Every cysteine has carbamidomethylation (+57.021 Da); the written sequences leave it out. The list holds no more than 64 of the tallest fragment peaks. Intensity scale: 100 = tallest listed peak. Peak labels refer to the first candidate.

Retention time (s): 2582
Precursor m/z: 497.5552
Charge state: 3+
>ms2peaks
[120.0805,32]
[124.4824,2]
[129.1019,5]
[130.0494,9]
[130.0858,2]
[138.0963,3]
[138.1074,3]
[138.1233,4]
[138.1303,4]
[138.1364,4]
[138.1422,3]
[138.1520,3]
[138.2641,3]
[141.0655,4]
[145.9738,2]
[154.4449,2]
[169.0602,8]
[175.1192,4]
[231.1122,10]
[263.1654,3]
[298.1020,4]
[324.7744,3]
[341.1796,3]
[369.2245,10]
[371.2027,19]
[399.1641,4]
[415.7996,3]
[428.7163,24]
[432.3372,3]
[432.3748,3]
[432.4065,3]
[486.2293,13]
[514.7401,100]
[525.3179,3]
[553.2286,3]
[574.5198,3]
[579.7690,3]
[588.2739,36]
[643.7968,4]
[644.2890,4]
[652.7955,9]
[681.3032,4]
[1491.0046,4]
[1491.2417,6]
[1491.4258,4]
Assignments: y1 +R 175.12; y3 +PP 369.22; y4++ +R 263.17; y6++ +SE 371.20; y7++ +D 428.72; y8++ +D 486.23; y9++ +G 514.74; y10++ +F 588.27; y11++ +E 652.80; y12++ +G 681.30; b2-H2O 169.06; b3-H2O 298.10; F immonium 120.08
Putative peptide: EGEFGDDSERPPR [99%]
Modifications: none
Monoisotopic mass: 1489.6433 Da
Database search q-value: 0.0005
Order taken from the database: S8-E9

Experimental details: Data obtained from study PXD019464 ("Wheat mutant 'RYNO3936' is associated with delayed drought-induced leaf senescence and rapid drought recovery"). The sample was prepared from Triticum aestivum. The peptides come from proteins digested with trypsin. The instrument was Orbitrap Fusion.